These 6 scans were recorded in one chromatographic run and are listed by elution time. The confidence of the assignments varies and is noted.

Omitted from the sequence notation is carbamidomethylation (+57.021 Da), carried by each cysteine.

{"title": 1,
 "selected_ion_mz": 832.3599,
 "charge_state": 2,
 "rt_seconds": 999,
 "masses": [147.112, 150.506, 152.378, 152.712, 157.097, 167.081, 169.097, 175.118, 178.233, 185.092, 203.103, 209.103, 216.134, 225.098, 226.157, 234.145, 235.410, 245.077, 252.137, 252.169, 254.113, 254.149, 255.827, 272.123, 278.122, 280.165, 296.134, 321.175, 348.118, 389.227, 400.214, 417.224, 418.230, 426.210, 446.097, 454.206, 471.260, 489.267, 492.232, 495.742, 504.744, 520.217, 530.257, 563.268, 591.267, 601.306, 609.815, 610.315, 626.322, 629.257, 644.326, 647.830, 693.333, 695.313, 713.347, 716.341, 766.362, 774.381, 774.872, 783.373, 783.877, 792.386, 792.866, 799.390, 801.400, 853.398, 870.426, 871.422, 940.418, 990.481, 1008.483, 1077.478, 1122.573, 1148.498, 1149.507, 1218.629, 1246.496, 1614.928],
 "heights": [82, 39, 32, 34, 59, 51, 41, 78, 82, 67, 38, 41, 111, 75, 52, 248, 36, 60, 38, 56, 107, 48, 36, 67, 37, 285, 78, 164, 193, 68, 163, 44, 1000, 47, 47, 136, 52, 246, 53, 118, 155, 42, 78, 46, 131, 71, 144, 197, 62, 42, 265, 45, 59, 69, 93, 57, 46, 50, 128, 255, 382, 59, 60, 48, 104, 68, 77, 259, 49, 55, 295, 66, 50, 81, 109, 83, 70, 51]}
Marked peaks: 147.112 is y1; 157.097 is PS-CO internal; 167.081 is PS-H2O internal; 169.097 is AP internal; 185.092 is PS internal; 209.103 is HA internal; 216.134 is y2-H2O; 225.098 is HS internal; 234.145 is y2; 254.113 is PSS-H2O internal; 272.123 is PSS internal; 278.122 is HSA-H2O internal; 296.134 is HSA internal; 321.175 is y3; 348.118 is b3-H3PO4; 400.214 is y4-H2O; 418.230 is y4; 446.097 is b3; 471.260 is y5-H2O; 489.267 is y5; 495.742 is y10-H2O 2+; 504.744 is y10 2+; 601.306 is y12-NH3 2+; 609.815 is y12 2+; 610.315 is y12 2+ isotope; 626.322 is y6; 644.326 is y13-H3PO4 2+; 695.313 is b6-H3PO4; 713.347 is y7; 783.373 is p-H3PO4 2+; 783.877 is p-H3PO4 2+ isotope; 853.398 is b8-H3PO4; 871.422 is y9; 940.418 is b9-H3PO4; 990.481 is y10-H2O; 1008.483 is y10; 1077.478 is b10-H3PO4; 1148.498 is b11-H3PO4; 1149.507 is b11-H3PO4 isotope; 1218.629 is y12; 1246.496 is b11
Suggested sequence: YDS[+79.9663]PLHSASHAPSSK, probability 99%

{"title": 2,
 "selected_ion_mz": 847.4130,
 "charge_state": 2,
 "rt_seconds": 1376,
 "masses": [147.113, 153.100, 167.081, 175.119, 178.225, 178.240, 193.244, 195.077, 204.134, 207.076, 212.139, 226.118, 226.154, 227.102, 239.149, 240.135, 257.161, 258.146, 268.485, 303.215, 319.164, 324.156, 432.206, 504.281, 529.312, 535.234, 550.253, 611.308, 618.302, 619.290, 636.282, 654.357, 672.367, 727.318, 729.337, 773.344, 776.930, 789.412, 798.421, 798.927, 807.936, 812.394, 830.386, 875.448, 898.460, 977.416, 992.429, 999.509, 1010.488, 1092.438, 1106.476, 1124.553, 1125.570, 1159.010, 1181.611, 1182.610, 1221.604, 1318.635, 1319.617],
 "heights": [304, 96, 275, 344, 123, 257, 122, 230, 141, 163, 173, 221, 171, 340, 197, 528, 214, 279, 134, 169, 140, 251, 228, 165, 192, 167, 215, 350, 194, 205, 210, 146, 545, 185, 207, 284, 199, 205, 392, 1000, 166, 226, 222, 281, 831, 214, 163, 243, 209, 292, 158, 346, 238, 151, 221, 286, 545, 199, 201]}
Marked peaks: 147.113 is y1; 204.134 is y2; 319.164 is y3; 535.234 is y5; 636.282 is y6; 773.344 is y7; 798.421 is p-H3PO4 2+; 999.509 is y9; 1181.611 is y11-H3PO4; 1182.610 is y11-H3PO4 isotope
Suggested sequence: GTQKS[+79.9663]IIIHTSEDGK, probability 90%

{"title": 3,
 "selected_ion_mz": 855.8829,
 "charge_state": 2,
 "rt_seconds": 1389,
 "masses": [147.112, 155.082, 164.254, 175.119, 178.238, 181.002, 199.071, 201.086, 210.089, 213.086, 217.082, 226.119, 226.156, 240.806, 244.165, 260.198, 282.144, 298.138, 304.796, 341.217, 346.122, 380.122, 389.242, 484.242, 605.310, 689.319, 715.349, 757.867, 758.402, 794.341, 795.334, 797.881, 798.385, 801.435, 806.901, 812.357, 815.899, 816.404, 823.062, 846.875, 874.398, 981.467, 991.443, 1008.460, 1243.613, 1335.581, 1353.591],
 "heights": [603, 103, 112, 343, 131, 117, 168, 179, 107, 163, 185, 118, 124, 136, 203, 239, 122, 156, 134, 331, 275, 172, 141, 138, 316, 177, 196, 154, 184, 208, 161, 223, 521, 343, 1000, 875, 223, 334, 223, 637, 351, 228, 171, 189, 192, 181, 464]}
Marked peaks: 147.112 is y1; 199.071 is SE-H2O internal; 201.086 is b2; 217.082 is SE internal; 260.198 is y2; 346.122 is SEE internal; 389.242 is y3; 605.310 is y5; 801.435 is y7; 806.901 is p-H3PO4 2+; 812.357 is b8-H3PO4; 846.875 is p-H2O 2+; 1008.460 is b10-H3PO4; 1353.591 is b13-H3PO4
Suggested sequence: EAAADRES[+79.9663]PVSEEIK, probability 90%
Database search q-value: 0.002

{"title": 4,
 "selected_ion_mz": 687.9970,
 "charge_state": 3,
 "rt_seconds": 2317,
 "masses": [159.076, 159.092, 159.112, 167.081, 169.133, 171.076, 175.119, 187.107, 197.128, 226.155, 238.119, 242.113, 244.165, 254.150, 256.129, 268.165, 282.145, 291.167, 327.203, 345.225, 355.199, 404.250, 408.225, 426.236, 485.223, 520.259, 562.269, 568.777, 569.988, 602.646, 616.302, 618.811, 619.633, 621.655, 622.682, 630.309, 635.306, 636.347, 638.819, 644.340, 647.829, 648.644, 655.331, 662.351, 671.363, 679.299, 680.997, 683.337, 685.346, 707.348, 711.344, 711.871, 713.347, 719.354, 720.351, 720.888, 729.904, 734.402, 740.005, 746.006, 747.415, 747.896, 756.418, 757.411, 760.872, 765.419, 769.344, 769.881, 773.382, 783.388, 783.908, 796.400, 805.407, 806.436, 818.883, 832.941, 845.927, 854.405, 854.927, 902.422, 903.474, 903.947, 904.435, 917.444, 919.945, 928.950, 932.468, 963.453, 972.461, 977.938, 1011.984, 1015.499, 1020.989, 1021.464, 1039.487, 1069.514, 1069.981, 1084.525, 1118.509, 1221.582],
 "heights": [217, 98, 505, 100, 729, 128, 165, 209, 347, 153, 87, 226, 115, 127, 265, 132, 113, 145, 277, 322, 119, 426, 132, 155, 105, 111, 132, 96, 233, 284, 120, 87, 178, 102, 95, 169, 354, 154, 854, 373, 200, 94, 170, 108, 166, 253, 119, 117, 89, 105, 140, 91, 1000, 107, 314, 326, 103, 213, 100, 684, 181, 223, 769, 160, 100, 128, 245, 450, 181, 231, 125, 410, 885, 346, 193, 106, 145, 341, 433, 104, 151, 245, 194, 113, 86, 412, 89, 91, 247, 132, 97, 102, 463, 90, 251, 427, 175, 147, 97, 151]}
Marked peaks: 159.076 is b2; 238.119 is b3-H2O; 254.150 is GPV internal; 256.129 is b3; 268.165 is PVA internal; 291.167 is y3; 327.203 is a4; 355.199 is b4; 404.250 is y4; 408.225 is b5-H2O; 426.236 is b5; 635.306 is y17 3+; 655.331 is p-H3PO4 3+; 720.351 is y13-H3PO4 2+; 769.344 is y13 2+; 769.881 is y14-H3PO4 2+; 805.407 is y15-H3PO4 2+; 818.883 is y14 2+; 854.405 is y15 2+; 854.927 is y16-H3PO4 2+; 903.474 is y17-H3PO4 2+; 903.947 is y16 2+; 932.468 is y9-H3PO4; 972.461 is y18-NH3 2+; 1015.499 is b10-NH3
Suggested sequence: TGPVAVAS[+79.9663]LRRSTS[+79.9663]DIGSK, probability 25%; else TGPVAVASLRRS[+79.9663]TS[+79.9663]DIGSK, probability 20%; else TGPVAVAS[+79.9663]LRRS[+79.9663]TSDIGSK, probability 20%; else TGPVAVASLRRST[+79.9663]S[+79.9663]DIGSK, probability 10%; else something else, probability 25%

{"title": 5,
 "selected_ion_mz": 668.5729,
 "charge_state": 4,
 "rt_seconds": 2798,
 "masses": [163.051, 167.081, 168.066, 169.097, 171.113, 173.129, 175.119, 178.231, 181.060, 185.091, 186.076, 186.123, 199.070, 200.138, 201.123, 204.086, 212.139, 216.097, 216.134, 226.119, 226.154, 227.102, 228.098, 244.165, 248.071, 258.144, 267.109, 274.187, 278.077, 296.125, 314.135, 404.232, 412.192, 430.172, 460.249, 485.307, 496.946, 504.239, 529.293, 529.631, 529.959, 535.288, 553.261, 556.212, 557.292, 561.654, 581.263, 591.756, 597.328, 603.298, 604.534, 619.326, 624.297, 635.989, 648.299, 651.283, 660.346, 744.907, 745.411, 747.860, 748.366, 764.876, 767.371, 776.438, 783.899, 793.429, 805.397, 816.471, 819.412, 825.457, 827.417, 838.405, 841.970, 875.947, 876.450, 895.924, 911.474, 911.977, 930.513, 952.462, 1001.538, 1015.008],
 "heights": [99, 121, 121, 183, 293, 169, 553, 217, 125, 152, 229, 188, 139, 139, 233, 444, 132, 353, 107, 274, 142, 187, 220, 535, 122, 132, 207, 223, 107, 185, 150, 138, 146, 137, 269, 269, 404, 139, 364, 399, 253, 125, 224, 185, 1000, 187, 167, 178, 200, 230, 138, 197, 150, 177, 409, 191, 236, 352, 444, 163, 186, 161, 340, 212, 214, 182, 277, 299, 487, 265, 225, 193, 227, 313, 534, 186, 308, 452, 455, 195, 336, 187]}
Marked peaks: 175.119 is y1; 216.134 is b2; 274.187 is y2; 412.192 is b8-H3PO4 2+; 460.249 is y4; 553.261 is b5-H3PO4; 783.899 is y14 2+; 819.412 is y15 2+; 875.947 is y16 2+; 876.450 is y16 2+ isotope; 911.474 is y17 2+; 911.977 is y17 2+ isotope
Suggested sequence: KSMS[+79.9663]HQAAIASQRFEGTTSLGEVR, probability 85%; else KS[+79.9663]MSHQAAIASQRFEGTTSLGEVR, probability 5%
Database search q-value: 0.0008

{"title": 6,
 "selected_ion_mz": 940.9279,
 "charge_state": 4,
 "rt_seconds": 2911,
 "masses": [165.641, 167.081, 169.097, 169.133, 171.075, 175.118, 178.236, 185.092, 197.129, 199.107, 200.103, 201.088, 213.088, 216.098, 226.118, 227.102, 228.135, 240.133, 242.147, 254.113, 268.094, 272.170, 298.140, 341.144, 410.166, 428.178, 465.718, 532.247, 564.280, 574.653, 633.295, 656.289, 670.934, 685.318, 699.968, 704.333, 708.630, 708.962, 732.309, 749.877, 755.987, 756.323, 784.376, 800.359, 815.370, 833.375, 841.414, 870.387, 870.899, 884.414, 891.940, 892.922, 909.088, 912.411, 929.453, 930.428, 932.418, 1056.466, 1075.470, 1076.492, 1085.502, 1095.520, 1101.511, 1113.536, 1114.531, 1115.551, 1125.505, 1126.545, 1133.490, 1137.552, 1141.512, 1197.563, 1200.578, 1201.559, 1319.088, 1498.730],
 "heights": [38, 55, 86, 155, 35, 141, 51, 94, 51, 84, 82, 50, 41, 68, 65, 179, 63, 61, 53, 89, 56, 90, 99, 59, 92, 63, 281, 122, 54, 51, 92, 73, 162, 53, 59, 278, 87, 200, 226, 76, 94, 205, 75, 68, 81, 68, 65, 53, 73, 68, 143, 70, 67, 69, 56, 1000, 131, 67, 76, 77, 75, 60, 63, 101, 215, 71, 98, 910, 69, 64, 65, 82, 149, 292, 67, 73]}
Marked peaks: 167.081 is b2-H3PO4; 169.097 is AP internal; 169.133 is PV-CO internal; 175.118 is y1; 185.092 is PS internal; 197.129 is PV internal; 199.107 is PE-CO internal; 200.103 is AQ internal; 201.088 is EA internal; 216.098 is TGG internal; 226.118 is PQ internal; 227.102 is PE internal; 228.135 is NL internal; 254.113 is b3-H3PO4; 298.140 is APE internal; 341.144 is b4-H3PO4; 428.178 is b5-H3PO4; 465.718 is y10 2+; 532.247 is y6; 633.295 is y7; 670.934 is b19 3+; 704.333 is y8; 708.630 is b20 3+; 708.962 is b20 3+ isotope; 732.309 is b21 3+; 755.987 is b22 3+; 756.323 is b22 3+ isotope; 815.370 is y9-H2O; 833.375 is y9; 912.411 is y10-H2O; 930.428 is y10; 1126.545 is y12; 1133.490 is b22 2+
Suggested sequence: S[+79.9663]PSSSPSSSAPEPQHSEHNLAAVAQAPVPEATGGAGDR, probability 25%; else SPSSS[+79.9663]PSSSAPEPQHSEHNLAAVAQAPVPEATGGAGDR, probability 20%; else SPS[+79.9663]SSPSSSAPEPQHSEHNLAAVAQAPVPEATGGAGDR, probability 10%; else SPSS[+79.9663]SPSSSAPEPQHSEHNLAAVAQAPVPEATGGAGDR, probability 5%; else something else, probability 40%

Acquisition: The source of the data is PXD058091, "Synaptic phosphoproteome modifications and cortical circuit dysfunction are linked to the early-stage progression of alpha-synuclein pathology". Organism of origin: Mus musculus. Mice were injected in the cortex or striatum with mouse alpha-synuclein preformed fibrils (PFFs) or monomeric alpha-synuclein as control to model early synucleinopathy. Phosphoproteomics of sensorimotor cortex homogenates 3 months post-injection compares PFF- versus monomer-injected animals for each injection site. Sample details: strain: C57; material: sensorimotor cortex homogenate; treatment: alpha-synuclein preformed fibrils; time: 3 months post-injection; extract: phosphopeptide enrichment (PolyMAC). Enzyme used for proteolysis: trypsin. MS/MS on Orbitrap Fusion Lumos, fragmentation by HCD.